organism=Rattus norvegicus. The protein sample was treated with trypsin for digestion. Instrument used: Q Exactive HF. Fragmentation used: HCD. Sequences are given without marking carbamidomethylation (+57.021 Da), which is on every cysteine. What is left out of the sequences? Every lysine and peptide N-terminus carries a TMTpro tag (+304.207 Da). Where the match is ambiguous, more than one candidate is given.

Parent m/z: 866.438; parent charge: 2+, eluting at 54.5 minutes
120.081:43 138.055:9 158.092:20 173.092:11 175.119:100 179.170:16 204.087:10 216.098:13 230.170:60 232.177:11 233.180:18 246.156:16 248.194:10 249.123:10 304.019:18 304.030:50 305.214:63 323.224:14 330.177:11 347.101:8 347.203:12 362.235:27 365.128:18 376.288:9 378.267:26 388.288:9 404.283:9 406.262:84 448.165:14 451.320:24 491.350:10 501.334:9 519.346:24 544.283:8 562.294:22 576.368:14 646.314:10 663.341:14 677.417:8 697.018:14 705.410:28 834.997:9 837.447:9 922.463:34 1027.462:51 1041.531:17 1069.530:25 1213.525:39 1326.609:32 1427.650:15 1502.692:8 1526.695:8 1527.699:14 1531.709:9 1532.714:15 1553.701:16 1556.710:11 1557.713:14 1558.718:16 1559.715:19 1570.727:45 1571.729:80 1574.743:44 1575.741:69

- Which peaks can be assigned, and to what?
  120.081 immonium F, 158.092 y1-NH3, 173.092 int. TA, 175.119 y1, 216.098 int. SQ, 246.156 y2, 249.123 int. FT, 305.214 tag ion, 330.177 y3-NH3, 347.101 int. GEC, 347.203 y3, 365.128 int. CGF, 378.267 a1, 406.262 b1, 491.350 a2, 501.334 b2-H2O, 519.346 b2, 544.283 y5-H2O, 562.294 y5, 576.368 b3, 646.314 y6-NH3, 663.341 y6, 677.417 a4, 705.410 b4, 922.463 b6, 1027.462 y9, 1041.531 a7, 1069.530 b7, 1213.525 y11, 1326.609 y12

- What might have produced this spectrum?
  * TLGECGFTSQTAR [0.99]

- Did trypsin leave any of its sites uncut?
  Missed cleavages: none.

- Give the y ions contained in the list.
  y1, y2, y3, y5, y6, y9, y11 and y12.